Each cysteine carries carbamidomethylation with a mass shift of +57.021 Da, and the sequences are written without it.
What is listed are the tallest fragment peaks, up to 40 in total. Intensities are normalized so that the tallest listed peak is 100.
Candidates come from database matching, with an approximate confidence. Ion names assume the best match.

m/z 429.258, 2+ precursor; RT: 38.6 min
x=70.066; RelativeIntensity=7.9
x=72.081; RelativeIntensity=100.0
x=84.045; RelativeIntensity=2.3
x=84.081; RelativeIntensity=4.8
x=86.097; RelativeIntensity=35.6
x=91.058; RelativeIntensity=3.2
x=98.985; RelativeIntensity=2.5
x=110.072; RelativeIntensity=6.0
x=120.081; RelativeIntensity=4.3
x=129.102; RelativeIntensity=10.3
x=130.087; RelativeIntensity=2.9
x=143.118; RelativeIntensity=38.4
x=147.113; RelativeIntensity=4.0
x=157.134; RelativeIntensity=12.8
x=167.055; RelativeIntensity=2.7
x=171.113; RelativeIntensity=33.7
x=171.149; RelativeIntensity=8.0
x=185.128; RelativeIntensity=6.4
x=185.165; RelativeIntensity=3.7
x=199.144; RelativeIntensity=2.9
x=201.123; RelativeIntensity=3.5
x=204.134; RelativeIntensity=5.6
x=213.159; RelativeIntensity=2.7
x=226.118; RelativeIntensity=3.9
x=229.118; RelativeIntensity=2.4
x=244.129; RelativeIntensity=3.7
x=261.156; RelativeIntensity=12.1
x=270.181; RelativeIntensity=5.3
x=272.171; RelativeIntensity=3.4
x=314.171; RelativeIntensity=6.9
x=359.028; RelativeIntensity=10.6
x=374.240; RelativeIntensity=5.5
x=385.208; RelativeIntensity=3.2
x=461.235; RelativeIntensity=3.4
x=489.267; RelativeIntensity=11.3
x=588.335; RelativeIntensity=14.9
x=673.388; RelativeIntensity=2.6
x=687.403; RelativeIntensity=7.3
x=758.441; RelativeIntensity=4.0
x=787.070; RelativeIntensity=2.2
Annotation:
- 72.081: immonium V
- 84.081: immonium K-NH3
- 86.097: immonium L/I
- 129.102: y1-H2O
- 130.087: y1-NH3
- 143.118: a2
- 147.113: y1
- 171.113: b2
- 171.149: VV-CO internal
- 199.144: VV internal
- 201.123: DL-CO internal
- 229.118: DL internal
- 244.129: y2-NH3
- 261.156: y2
- 270.181: b3
- 314.171: VVD internal
- 374.240: y3
- 385.208: AVVD internal
- 489.267: y4
- 588.335: y5
- 687.403: y6
- 758.441: y7
Top candidate: VAVVDLNK
Conf.: 0.99
Calculated monoisotopic mass: 856.5018 Da
Cleavages seen: 7 of 7
Source protein: 15-hydroxyprostaglandin dehydrogenase [NAD(+)] (hpgd, A0A8P4K058)
Residues: 32-39
Taxon: Dicentrarchus labrax

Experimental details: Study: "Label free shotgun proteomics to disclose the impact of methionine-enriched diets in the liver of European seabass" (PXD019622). Origin (species): Dicentrarchus labrax. Protease for the digest: trypsin. The measurements were made on Q Exactive.